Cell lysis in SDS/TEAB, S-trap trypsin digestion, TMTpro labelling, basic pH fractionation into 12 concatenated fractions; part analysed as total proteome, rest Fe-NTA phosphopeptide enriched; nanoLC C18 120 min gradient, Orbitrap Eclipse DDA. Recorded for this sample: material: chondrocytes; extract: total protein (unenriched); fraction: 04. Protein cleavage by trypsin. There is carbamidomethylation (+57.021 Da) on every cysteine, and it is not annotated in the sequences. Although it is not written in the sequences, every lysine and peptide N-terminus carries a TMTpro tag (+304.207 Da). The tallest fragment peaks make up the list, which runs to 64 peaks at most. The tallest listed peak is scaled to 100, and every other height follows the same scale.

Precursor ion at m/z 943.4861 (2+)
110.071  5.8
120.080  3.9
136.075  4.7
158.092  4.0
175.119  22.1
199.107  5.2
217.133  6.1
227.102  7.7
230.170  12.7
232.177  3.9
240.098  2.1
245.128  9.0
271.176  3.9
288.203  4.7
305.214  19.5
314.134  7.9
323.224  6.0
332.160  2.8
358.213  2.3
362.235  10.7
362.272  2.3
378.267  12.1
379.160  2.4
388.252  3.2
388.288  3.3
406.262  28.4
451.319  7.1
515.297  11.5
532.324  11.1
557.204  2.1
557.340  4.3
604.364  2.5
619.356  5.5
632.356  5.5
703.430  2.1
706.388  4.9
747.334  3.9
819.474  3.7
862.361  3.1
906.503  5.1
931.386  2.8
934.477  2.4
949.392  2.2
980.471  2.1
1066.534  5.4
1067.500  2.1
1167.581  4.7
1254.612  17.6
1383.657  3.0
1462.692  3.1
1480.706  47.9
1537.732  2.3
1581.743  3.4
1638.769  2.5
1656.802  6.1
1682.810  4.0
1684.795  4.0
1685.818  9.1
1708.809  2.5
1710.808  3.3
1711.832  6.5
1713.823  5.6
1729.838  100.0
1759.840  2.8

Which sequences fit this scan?
TPESTCSLSSPFLR (prob. 99%)

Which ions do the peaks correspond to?
120.080: imm(F), 158.092: y1-NH3, 175.119: y1, 199.107: internal PE-CO, 217.133: internal PF-CO, 227.102: internal PE, 245.128: internal PF, 271.176: y2-NH3, 288.203: y2, 305.214: tag ion, 314.134: internal PES, 332.160: internal SPF, 358.213: internal PFL, 378.267: a1, 406.262: b1, 515.297: y4-NH3, 532.324: y4, 604.364: a3, 619.356: y5, 632.356: b3, 706.388: y6, 819.474: y7, 906.503: y8, 934.477: parent-H2O^2+, 980.471: b6, 1066.534: y9, 1067.500: b7, 1167.581: y10, 1254.612: y11, 1383.657: y12, 1462.692: y13-H2O, 1480.706: y13

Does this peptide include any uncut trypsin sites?
None.